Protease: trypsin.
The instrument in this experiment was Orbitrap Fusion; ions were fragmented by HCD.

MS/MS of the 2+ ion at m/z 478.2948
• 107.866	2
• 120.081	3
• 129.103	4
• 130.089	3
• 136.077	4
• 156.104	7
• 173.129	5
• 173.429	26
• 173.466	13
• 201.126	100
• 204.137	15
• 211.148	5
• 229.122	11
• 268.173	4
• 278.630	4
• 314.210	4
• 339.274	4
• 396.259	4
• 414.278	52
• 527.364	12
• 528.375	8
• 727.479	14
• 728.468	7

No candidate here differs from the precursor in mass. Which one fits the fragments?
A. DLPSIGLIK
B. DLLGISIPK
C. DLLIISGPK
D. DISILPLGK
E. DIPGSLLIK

D - DISILPLGK. The matched b and y ions number 2 for A, 2 for B, 2 for C, 5 for D and 2 for E.

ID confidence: near certain, 99%
Peak labels: y2 (204.137); y4 (414.278); y5 (527.364); y7 (727.479); b2 (229.122); y1-H2O (129.103); y1-NH3 (130.089); a2 (201.126); int(LP) (211.148); int(ISI) (314.210)